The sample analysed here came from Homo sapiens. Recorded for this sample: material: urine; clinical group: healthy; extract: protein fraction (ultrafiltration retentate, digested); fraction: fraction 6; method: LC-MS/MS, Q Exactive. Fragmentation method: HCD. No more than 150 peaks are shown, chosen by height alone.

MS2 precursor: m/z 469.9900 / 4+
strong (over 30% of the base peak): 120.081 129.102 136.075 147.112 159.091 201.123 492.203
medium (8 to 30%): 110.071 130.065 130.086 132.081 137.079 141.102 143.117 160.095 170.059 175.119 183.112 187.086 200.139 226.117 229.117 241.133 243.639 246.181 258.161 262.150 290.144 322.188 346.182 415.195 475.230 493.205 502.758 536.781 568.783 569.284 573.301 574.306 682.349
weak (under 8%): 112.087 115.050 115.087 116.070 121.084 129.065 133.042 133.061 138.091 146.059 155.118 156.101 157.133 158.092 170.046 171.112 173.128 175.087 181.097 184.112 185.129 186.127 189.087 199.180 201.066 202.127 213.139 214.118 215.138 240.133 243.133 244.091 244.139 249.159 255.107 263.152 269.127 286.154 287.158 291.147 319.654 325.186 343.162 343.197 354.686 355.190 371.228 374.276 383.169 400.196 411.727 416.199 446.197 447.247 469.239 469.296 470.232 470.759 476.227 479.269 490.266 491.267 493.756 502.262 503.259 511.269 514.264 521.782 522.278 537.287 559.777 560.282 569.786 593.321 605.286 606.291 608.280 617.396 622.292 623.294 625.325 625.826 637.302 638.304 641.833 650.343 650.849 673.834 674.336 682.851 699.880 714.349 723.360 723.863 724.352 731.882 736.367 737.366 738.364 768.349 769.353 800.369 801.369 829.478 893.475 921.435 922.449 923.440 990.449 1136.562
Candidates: {"DLWVNIDQM[Oxidation]EKDKVK": "90%"}
Modified residues: oxidation on M9
Molecular formula: C82H133N21O27S
Precursor mass error: -4.9 ppm
Matched intensity: 42%
Bond coverage: 11 of 14
Source protein: Plexin domain-containing protein 2 (PLXDC2, Q6UX71)
Neutral mass: 1875.931 Da
Assignments:
* 147.112 = y(1)
* 246.181 = y(2)
* 374.276 = y(3)
* 617.396 = y(5)
* 893.475 = y(7)
* 447.247 = y(7)^2
* 511.269 = y(8)^2
* 1136.562 = y(9)
* 568.783 = y(9)^2
* 625.325 = y(10)^2
* 682.349 = y(11)^2
* 731.882 = y(12)^2
* 229.117 = b(2)
* 415.195 = b(3)
* 514.264 = b(4)
* 129.102 = y(1)-H2O
* 130.086 = y(1)-NH3
* 829.478 = y(7)-CH4SO
* 479.269 = y(8)-CH4SO^2
* 502.262 = y(8)-H2O^2
* 502.758 = y(8)-NH3^2
* 536.781 = y(9)-CH4SO^2
* 559.777 = y(9)-H2O^2
* 593.321 = y(10)-CH4SO^2
* 650.343 = y(11)-CH4SO^2
* 673.834 = y(11)-NH3^2
* 699.880 = y(12)-CH4SO^2
* 723.360 = y(12)-NH3^2
* 201.123 = a(2)
* 343.162 = int. NID
* 343.197 = int. DKV
* 400.196 = int. WVN
* 159.091 = Imm-W
* 160.095 = Imm-W iso1
* 202.127 = a(2) iso1
* 416.199 = b(3) iso1
* 503.259 = y(8)-NH3^2 iso1
* 537.287 = y(9)-CH4SO^2 iso1
* 560.282 = y(9)-H2O^2 iso1
* 569.284 = y(9)^2 iso1
* 569.786 = y(9)^2 iso2
* 625.826 = y(10)^2 iso1
* 650.849 = y(11)-CH4SO^2 iso1
* 674.336 = y(11)-NH3^2 iso1
* 682.851 = y(11)^2 iso1
* 723.863 = y(12)-NH3^2 iso1